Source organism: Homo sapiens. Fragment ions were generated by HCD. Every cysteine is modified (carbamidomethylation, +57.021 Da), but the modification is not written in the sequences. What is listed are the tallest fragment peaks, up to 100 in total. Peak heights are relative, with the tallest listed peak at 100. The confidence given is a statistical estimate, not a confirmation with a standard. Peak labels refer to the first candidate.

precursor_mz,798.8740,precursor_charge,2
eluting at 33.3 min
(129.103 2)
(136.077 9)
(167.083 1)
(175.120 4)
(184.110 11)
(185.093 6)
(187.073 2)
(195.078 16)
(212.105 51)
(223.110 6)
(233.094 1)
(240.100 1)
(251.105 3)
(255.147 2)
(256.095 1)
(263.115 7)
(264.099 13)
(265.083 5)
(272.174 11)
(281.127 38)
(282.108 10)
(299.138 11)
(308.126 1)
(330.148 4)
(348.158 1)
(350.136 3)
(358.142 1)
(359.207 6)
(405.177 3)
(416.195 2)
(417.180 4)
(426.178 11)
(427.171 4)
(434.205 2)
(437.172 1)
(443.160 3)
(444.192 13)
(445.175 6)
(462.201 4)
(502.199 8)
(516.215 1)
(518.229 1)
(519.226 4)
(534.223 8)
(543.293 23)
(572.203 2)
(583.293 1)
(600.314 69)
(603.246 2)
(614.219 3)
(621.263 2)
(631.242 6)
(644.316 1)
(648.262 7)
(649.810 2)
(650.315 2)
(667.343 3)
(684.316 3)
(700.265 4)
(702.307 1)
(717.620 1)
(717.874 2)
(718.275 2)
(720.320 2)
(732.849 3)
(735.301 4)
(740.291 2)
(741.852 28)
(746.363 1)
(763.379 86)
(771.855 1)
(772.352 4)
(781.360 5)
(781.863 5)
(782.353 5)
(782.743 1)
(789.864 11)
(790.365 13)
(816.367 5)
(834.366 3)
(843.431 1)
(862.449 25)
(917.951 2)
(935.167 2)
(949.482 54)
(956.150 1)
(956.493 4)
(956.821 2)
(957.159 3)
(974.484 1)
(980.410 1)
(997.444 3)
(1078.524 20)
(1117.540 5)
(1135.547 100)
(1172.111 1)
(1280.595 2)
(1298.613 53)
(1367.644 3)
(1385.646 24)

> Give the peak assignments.
y1 +R = 175.12, y2 +P = 272.17, y3 +S = 359.21, y5 +PS = 543.29, y6 +G = 600.31, y7 +Y = 763.38, y8 +V = 862.45, y9 +S = 949.48, y10 +E = 1078.52, y11 +G = 1135.55, y12 +Y = 1298.61, y12++ = 649.81, y13 +S = 1385.65, y14++ +P = 741.85, b2 +NP = 212.11, b3 +S = 299.14, b4 +Y = 462.20, b5 +G = 519.23, b6 +E = 648.26, b7 +S = 735.30, b8 +V = 834.37, y2-NH3 = 255.15, y6-NH3 = 583.29, y11-H2O = 1117.54, y12-H2O = 1280.60, y13-H2O = 1367.64, y13-H2O++ = 684.32, y14-H2O++ = 732.85, b2-NH3 = 195.08, b3-H2O = 281.13, b3-NH3 = 282.11, b4-H2O = 444.19, b4-NH3 = 445.18, b5-NH3 = 502.20, b6-NH3 = 631.24, b7-NH3 = 718.28, b8-H2O = 816.37, b9-NH3 = 980.41, a2 = 184.11, a4 = 434.21, precursor-H2O++ = 789.86, precursor-NH3++ = 790.37, PS-H2O internal = 167.08, PS internal = 185.09, GE internal = 187.07, SY-CO internal = 223.11, SY-H2O internal = 233.09, SY internal = 251.11, SYG internal = 308.13, PSY-H2O internal = 330.15, PSY internal = 348.16, YGE internal = 350.14, PSYG internal = 405.18, SYGE internal = 437.17, PSYGE internal = 534.22, imm(Y) = 136.08, y12++ iso1 = 650.32

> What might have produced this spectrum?
NPSYGESVYGPSSPR - 99%

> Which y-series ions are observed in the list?
y1, y2, y3, y5, y6, y7, y8, y9, y10, y11, y12, y13 and y14.